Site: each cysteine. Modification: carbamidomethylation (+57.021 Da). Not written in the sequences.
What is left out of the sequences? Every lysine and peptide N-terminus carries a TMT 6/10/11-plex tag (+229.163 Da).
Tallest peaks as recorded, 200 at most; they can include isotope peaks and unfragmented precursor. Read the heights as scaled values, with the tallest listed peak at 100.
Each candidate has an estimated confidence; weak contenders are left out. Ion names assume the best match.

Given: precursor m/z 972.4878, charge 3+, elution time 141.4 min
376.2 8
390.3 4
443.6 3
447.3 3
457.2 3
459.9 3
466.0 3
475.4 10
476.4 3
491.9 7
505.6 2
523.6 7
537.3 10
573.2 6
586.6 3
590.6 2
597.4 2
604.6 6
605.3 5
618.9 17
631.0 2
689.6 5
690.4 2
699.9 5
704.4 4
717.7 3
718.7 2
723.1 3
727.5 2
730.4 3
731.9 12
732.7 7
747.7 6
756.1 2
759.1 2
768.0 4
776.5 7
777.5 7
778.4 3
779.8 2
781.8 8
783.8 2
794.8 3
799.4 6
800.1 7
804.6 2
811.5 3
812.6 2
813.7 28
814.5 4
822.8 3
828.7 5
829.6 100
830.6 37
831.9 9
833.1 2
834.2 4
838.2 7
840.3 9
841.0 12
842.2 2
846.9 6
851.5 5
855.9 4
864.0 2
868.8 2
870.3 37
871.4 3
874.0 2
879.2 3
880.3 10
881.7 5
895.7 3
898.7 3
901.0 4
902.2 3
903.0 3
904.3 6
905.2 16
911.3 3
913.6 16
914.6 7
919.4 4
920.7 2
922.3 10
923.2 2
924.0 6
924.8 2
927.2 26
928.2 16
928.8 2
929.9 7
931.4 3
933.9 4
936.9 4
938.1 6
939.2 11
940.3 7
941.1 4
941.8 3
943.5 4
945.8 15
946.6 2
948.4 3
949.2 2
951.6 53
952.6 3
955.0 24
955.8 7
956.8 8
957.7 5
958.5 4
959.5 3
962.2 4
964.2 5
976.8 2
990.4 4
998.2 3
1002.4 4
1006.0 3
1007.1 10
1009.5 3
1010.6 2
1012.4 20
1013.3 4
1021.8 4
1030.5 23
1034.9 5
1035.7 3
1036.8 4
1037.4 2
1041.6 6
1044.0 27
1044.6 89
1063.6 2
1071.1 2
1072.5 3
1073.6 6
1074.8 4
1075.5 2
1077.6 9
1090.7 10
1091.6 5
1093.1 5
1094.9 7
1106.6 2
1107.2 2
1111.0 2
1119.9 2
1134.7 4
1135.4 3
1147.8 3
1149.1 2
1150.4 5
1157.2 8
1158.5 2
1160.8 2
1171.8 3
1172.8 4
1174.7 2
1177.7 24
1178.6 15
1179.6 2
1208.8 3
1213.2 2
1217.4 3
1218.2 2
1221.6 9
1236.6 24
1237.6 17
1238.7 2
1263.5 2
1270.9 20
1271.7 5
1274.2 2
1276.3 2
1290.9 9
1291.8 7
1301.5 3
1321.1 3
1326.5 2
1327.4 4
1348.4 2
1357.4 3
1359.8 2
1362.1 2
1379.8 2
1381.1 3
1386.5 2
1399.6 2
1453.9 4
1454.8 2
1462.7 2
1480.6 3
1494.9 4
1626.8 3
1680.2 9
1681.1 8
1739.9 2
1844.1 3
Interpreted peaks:
376.2	y1 +K
475.4	y2 +V
829.6	y5 +PQE
1090.7	y7 +NF
1177.7	y8 +S
1290.9	y9 +L
1453.9	y10 +Y
1680.2	y12 +PE
840.3	y12^2+
922.3	y13^2+ +Y
689.6	b4
776.5	b5 +S
537.3	b7^2+ +HC
1236.6	b8 +Y
618.9	b8^2+
1462.7	b10 +PE
731.9	b10^2+
813.7	b11^2+ +Y
870.3	b12^2+ +L
1044.0	b15^2+ +SNF
1270.9	b19^2+
913.6	b6 or b13^2+
476.4	y2 iso1
690.4	b4 iso1
830.6	y5 iso1
1091.6	y7 iso1
1178.6	y8 iso1
1237.6	b8 iso1
1291.8	y9 iso1
1454.8	y10 iso1
1681.1	y12 iso1
Candidate peptides:
1. M[Oxidation]AQISHCYPEYLSNFPQEVK [99%]
PTMs: oxidation on M1
Chemical formula: C125[13C]8H201N29[15N]2O38S2
Share of listed intensity explained: 35%
Taxon: Homo sapiens
Order not shown by the fragments: M1-I4, H6-C7, P9-E10, N14-F15, P16-E18

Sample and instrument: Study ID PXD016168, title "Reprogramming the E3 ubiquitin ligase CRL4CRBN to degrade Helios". Origin (species): Homo sapiens. Sample conditions: run type: fraction series; strain: Jurkat; material: cells; health: T-cell acute lymphoblastic leukemia cell line; time: 4 hours; tmt channels: vehicle (DMSO) x3, ALV1 1 µM, ALV2 1 µM; fraction: 19. The proteins were cleaved with trypsin. MS/MS on Orbitrap Fusion Lumos, fragmentation by CID. The fragment scans are low resolution (about ±0.5 m/z).